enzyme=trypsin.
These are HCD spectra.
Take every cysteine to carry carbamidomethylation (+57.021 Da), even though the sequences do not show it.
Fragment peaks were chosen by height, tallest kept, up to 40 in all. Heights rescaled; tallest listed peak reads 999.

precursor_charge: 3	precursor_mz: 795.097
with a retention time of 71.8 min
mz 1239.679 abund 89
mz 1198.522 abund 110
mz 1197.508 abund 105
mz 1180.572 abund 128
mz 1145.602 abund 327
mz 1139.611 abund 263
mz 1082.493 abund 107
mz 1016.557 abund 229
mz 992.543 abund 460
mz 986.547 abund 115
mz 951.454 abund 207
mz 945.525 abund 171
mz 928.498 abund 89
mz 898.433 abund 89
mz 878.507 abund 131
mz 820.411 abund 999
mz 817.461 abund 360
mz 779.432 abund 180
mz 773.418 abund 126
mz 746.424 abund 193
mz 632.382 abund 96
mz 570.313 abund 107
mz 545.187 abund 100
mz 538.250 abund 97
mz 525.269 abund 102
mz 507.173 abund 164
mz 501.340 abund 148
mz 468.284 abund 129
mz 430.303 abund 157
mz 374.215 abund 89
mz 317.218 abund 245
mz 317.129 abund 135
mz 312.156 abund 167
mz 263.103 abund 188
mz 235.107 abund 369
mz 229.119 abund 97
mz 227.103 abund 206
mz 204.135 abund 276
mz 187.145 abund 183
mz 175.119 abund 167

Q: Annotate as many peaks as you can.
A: y2 +GK 204.14, y3 +L 317.22, y4 +L 430.30, y5 +A 501.34, y6 +M 632.38, y7 +N 746.42, y8 +A 817.46, y9 +Q 945.53, y10 +A 1016.56, y11 +E 1145.60, b4 468.28, b7 +PVD 779.43, b8 +V 878.51, b9 +N 992.54, b10 +F 1139.61, b10++ 570.31, y9-NH3 928.50, int. PE 227.10, int. VE 229.12, int. PVD 312.16, int. ANM 317.13, int. PVDVN 525.27, int. PEPVD 538.25

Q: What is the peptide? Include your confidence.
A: KLPEPVDVNFVEAQANMALLGK [confident]
Another precursor seems to contribute: DFEDMMPYWAQR, 2+, precursor 794.83. Ions: y1 175.12, b2 263.10, y3 374.22, b4 507.17, y6 820.41, y7 951.45, y8 1082.49